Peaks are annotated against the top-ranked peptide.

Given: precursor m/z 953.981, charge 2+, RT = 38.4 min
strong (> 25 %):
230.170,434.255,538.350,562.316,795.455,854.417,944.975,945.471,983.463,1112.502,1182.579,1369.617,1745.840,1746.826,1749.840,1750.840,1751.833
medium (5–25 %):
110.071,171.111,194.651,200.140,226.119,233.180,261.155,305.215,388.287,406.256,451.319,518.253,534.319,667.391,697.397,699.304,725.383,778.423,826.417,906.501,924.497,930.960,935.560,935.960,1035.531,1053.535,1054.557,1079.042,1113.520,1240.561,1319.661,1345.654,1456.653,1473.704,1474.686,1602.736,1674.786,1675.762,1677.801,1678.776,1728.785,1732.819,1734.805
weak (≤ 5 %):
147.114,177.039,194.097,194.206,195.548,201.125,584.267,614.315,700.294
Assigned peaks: y1 at 451.319; y2 at 538.350; y3 at 667.391; y4 at 795.455; y5 at 924.497; y6 at 1053.535; y7 at 1182.579; y8 at 1345.654; y9 at 1473.704; b1 at 434.255; b2 at 562.316; b3 at 725.383; b4 at 854.417; b5 at 983.463; b6 at 1112.502; b7 at 1240.561; b8 at 1369.617; b9 at 1456.653; y4-NH3 at 778.423; y5-H2O at 906.501; y6-H2O at 1035.531; a1 at 406.256; a2 at 534.319; a4 at 826.417; p-H2O++ at 944.975; p-NH3++ at 945.471; cleaved tag at 305.215; b6 isotope at 1113.520; y9 isotope at 1474.686
Top candidate: [TMTpro]-EQYEEEQESK[TMTpro] - 99%
Modified residues: a TMTpro tag on the N-terminus and a TMTpro tag on K10
Formula: C69[13C]14H129N15[15N]4O31
Matched intensity: 51%
Cleavages seen: 9 of 9
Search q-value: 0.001
Protein: Myosin-2 (MYH2, Q9UKX2)
Neutral mass: 1905.947 Da
Stretches of unproven order: none

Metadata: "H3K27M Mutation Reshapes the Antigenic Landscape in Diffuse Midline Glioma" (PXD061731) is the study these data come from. The sample was sourced from Homo sapiens. Conditions of this sample: strain: BT245; material: cells; genotype: H3K27M mutant (parental); health: diffuse midline glioma, H3K27-altered; treatment: untreated; medium: tumour stem medium; extract: HLA class I immunoprecipitation (W6/32). The digesting enzyme was trypsin. These are HCD spectra acquired on Orbitrap Exploris 480.